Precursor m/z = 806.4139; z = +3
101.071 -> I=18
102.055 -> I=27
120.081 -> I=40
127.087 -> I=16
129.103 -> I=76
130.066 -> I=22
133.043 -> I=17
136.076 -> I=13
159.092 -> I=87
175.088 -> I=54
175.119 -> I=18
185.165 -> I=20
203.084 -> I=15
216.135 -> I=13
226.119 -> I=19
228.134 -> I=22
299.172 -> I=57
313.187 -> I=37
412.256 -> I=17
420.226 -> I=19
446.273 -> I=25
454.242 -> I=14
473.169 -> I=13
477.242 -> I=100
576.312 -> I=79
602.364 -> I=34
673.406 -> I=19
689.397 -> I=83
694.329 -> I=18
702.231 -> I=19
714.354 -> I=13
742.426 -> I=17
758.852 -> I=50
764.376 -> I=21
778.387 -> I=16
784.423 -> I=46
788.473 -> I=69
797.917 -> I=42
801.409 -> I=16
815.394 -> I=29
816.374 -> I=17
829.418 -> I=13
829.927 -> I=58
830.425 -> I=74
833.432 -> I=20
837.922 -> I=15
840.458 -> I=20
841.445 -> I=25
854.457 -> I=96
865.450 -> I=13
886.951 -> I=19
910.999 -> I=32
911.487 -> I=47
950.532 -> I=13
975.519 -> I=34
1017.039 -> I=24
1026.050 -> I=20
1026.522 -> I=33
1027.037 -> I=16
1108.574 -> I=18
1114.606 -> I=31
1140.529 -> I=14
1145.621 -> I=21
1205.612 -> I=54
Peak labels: [(175.119, "y1 +R"), (420.226, "y4 +GST"), (477.242, "y5 +G"), (576.312, "y6 +V"), (689.397, "y7 +L"), (1145.621, "y11"), (950.532, "y18++"), (203.084, "b2 +AM"), (694.329, "b13++"), (758.852, "b14++ +E"), (815.394, "b15++ +I"), (175.088, "a2"), (299.172, "internal GLQ"), (101.071, "immonium Q"), (102.055, "immonium E")]
Ranking:
1) AMEDAGLQKSQIDEIVLVGGSTR - 99%
Theoretical neutral mass: 2416.2268 Da
Precursor error: -2.9 ppm
Bonds covered: 11 of 22
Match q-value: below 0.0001
Precursor neutral mass: 2416.220 Da
Order taken from the database: A1-M2, E3-A5, G6-I12, G20-T22

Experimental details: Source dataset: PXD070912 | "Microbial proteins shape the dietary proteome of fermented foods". The sample: material: tempeh; extract: SDS lysate, S-Trap tryptic peptides. The peptides result from digestion with trypsin. Spectra were acquired by HCD fragmentation; the instrument was Orbitrap Exploris 480.